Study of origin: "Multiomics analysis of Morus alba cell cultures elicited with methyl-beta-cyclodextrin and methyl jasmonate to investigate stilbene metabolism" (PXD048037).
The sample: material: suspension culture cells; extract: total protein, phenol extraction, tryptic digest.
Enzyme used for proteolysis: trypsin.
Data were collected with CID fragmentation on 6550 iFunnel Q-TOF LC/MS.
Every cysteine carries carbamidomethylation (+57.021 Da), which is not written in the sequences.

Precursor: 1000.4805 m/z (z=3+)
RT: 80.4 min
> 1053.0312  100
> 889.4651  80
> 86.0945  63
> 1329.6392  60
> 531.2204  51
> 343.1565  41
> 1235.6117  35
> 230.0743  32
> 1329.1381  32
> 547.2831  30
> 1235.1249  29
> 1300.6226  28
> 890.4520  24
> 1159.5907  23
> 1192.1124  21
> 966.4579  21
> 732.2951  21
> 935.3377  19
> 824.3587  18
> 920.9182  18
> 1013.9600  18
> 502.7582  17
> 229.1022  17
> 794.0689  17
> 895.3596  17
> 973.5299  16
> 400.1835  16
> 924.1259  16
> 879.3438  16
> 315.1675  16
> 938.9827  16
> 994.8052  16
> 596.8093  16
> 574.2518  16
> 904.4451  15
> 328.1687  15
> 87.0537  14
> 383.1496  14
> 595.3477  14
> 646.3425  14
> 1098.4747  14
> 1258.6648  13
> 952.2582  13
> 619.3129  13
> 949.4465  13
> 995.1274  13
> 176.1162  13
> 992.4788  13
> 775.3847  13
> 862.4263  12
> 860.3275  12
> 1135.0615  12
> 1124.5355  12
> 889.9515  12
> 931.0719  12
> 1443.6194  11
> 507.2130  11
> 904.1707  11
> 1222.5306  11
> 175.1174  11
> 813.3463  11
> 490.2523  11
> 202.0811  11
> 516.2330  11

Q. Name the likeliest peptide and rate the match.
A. NDLGMSNYPMVPGHEVVGEVVEVGSEVR
Match probability: 0.99

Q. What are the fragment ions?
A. 1053.0312 y20++ | 889.4651 y17++ | 86.0945 L/I immonium | 1329.6392 y25++ iso1 | 531.2204 b5+ | 343.1565 b3+ | 230.0743 b2+ | 1329.1381 y25++ | 547.2831 y5+ | 1235.1249 y23++ | 1300.6226 y24++ | 1159.5907 y11+ | 732.2951 b7+ | 920.9182 b17++ | 1013.9600 b19++ | 895.3596 b8+ | 973.5299 y9+ | 400.1835 b4+ | 315.1675 a3+ | 938.9827 y18++ | 994.8052 precursor-NH3+++ | 328.1687 int(PMV) | 87.0537 a1+ | 383.1496 b4-NH3+ | 646.3425 y6+ | 1258.6648 y12+ | 619.3129 int(PGHEVV) | 949.4465 b18++ | 775.3847 y7+ | 1222.5306 b11+ | 175.1174 y1+ | 813.3463 b15-NH3++ | 490.2523 y4+ | 202.0811 a2+

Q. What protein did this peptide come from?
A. Cinnamyl alcohol dehydrogenase (CAD1, A0A679C7U4), residues 56 to 83; number of other genes with the same peptide: 1.